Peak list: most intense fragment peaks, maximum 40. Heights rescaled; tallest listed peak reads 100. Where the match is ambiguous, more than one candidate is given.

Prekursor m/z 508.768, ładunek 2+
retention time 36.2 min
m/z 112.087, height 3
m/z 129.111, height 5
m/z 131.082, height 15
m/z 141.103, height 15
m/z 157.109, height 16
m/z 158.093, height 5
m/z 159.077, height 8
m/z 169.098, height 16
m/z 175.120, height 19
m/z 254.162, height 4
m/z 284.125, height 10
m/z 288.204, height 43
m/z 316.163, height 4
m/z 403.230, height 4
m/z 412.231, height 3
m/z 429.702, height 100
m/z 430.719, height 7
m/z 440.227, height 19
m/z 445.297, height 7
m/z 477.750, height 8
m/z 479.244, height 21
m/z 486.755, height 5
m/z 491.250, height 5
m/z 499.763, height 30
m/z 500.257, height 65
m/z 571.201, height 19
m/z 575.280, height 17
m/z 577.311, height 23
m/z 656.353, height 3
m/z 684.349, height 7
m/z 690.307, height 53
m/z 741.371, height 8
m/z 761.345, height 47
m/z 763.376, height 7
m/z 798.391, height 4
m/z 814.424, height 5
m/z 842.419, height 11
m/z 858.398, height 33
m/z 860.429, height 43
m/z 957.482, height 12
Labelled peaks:
- y1, 175.12
- y5, 577.31
- y7, 763.38
- y8, 860.43
- y8^2, 430.72
- b2, 254.16
- b4, 440.23
- b6, 684.35
- b7, 741.37
- b8, 842.42
- y1-18, 157.11
- y1-17, 158.09
- y3-17, 316.16
- a4, 412.23
- a6, 656.35
- a8, 814.42
- prec-18^2, 499.76
- prec-17^2, 500.26
- internal PGE, 284.13
- imm(R-17), 112.09
Proposed peptides: {"RPGEPFGTR": "99%"}
Modifications: none; Theoretical neutral mass: 1015.5199 Da; Intensity explained: 40%; Bond coverage: 6 of 8; Protein's organism: Rhizobium etli; Neutral mass: 1015.521 Da; Residues whose order the peaks leave open: G3-E4, P5-F6

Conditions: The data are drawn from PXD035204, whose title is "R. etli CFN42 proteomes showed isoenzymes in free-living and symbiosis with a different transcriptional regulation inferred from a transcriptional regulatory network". The sample under study is from Rhizobium etli CFN 42. Proteolysis was carried out with trypsin. Instrument: LTQ (fragmentation by HCD).